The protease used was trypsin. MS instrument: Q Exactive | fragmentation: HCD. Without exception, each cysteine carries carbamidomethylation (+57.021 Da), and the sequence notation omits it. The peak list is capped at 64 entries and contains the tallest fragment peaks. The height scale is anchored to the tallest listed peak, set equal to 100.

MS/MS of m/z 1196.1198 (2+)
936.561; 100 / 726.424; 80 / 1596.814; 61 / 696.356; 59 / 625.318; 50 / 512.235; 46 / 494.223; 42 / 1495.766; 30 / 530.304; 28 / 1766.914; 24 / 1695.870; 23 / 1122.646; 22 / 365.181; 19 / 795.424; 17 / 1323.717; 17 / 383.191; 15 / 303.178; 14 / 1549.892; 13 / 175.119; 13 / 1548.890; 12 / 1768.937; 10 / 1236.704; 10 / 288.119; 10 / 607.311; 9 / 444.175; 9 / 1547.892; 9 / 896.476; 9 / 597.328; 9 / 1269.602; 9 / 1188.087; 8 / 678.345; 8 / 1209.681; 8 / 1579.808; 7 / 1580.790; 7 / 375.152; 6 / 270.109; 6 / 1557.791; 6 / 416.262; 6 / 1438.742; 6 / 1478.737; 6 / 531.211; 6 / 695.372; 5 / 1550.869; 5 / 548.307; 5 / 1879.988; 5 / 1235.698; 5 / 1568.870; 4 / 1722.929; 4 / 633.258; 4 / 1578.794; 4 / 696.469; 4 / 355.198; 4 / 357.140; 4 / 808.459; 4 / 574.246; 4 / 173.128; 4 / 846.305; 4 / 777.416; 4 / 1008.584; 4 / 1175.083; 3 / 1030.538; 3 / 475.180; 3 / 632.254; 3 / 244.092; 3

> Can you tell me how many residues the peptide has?
It contains 22 residues.

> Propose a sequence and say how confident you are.
(-17.03)-QLGTEIAVTGDNSWPLPVNIQR (prob. 99%)

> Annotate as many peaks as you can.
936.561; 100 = y8 / 726.424; 80 = y6 / 1596.814; 61 = y14 / 696.356; 59 = b7 / 625.318; 50 = b6 / 512.235; 46 = b5 / 494.223; 42 = b5-H2O / 1495.766; 30 = y13 / 530.304; 28 = y4 / 1766.914; 24 = y16 / 1695.870; 23 = y15 / 1122.646; 22 = y9 / 365.181; 19 = b4-H2O / 795.424; 17 = b8 / 1323.717; 17 = y11 / 383.191; 15 = b4 / 303.178; 14 = y2 / 1549.892; 13 = unknown / 175.119; 13 = y1 / 1548.890; 12 = unknown / 1768.937; 10 = unknown / 1236.704; 10 = unknown / 288.119; 10 = internal-GTE / 607.311; 9 = b6-H2O / 444.175; 9 = unknown / 1547.892; 9 = unknown / 896.476; 9 = b9 / 597.328; 9 = a6 / 1269.602; 9 = b13 / 1188.087; 8 = unknown / 678.345; 8 = b7-H2O / 1209.681; 8 = y10 / 1579.808; 7 = y14-H2O iso1 / 1580.790; 7 = unknown / 375.152; 6 = unknown / 270.109; 6 = internal-GTE-H2O / 1557.791; 6 = unknown / 416.262; 6 = y3 / 1438.742; 6 = y12 / 1478.737; 6 = y13-NH3 / 531.211; 6 = unknown / 695.372; 5 = unknown / 1550.869; 5 = unknown / 548.307; 5 = unknown / 1879.988; 5 = y17 / 1235.698; 5 = unknown / 1568.870; 4 = unknown / 1722.929; 4 = unknown / 633.258; 4 = unknown / 1578.794; 4 = y14-H2O / 696.469; 4 = unknown / 355.198; 4 = a4 / 357.140; 4 = unknown / 808.459; 4 = unknown / 574.246; 4 = unknown / 173.128; 4 = unknown / 846.305; 4 = unknown / 777.416; 4 = b8-H2O / 1008.584; 4 = unknown / 1175.083; 3 = unknown / 1030.538; 3 = unknown / 475.180; 3 = unknown / 632.254; 3 = unknown / 244.092; 3 = unknown

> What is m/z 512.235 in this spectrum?
The signal at m/z 512.235 is annotated b5: the first 5 residues (QLGTE), charge 1+.

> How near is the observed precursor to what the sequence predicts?
m/z (calc) = 1196.1188; error = +0.8 ppm.